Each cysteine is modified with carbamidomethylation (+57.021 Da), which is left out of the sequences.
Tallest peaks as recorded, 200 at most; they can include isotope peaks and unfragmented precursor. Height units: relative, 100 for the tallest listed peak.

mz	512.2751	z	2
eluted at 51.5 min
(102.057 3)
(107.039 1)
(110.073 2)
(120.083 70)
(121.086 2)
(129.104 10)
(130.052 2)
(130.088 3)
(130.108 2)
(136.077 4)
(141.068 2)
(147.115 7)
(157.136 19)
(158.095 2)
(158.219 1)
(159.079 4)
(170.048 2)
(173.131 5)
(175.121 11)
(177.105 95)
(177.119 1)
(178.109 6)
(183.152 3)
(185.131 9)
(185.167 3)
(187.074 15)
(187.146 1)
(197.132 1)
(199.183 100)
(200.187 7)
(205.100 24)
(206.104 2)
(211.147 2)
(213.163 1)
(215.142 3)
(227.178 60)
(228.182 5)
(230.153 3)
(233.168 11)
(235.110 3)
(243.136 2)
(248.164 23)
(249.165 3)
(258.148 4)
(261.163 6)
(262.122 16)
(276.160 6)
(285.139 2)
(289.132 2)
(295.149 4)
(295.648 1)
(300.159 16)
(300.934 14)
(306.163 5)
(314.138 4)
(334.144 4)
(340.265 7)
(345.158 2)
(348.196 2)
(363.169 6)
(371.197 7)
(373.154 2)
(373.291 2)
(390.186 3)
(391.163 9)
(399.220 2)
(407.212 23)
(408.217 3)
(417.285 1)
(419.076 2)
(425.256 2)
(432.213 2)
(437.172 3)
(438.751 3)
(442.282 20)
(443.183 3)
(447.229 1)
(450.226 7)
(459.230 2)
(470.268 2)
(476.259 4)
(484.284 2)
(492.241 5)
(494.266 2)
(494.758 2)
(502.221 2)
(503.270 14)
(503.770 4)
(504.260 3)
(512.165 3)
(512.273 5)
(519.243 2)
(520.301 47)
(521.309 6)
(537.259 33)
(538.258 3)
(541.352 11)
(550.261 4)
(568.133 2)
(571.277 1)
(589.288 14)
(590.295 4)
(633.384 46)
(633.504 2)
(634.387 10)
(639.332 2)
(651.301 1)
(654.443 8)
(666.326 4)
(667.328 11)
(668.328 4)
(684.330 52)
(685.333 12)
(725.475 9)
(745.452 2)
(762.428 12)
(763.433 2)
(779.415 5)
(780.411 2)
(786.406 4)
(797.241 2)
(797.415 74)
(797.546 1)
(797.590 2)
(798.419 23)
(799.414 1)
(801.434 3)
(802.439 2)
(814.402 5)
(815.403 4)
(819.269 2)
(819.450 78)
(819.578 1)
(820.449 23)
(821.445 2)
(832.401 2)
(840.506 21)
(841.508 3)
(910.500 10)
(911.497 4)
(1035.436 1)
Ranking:
* GFGEIITMR (0.99)
Mods: none
Precursor error: +13.4 ppm
Share of listed intensity explained: 41%
Bonds covered: 7 of 8
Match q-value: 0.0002
Protein match: Bifunctional metallophosphatase/5'-nucleotidase (RAK27_07115, A0AAW9K0N5)
Location: 361-369
Order not fixed by the main ion series: G1-F2
Ion assignments: [(175.121, "y1 +R"), (306.163, "y2 +M"), (407.212, "y3 +T"), (520.301, "y4 +I"), (633.384, "y5 +I"), (762.428, "y6 +E"), (819.450, "y7 +G"), (205.100, "b2 +GF"), (262.122, "b3 +G"), (391.163, "b4 +E"), (158.095, "y1-NH3"), (390.186, "y3-NH3"), (801.434, "y7-H2O"), (373.154, "b4-H2O"), (177.105, "a2"), (363.169, "a4"), (503.270, "p-H2O++"), (512.273, "p++"), (300.159, "internal-GEI"), (334.144, "internal-FGE"), (447.229, "internal-FGEI"), (102.057, "Imm-E"), (120.083, "Imm-F"), (121.086, "Imm-F isotope"), (178.109, "a2 isotope"), (206.104, "b2 isotope"), (408.217, "y3 isotope"), (503.770, "p-H2O++ isotope"), (521.309, "y4 isotope"), (634.387, "y5 isotope"), (763.433, "y6 isotope"), (802.439, "y7-H2O isotope"), (820.449, "y7 isotope"), (821.445, "y7 2nd isotope")]
Apparently also in the isolation window: LLLFSSDTK, charge 2, m/z 512.30; its peaks: y1 147.115, b2 227.178, y2 248.164, b3 340.265, y4 450.226, y5 537.259, y6 684.330, y7 797.415, y8 910.500

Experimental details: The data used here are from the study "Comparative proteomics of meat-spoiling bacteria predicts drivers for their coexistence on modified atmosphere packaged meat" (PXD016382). Peptides were generated by digestion with trypsin. Fragment spectra were generated by HCD and measured on Q Exactive HF-X.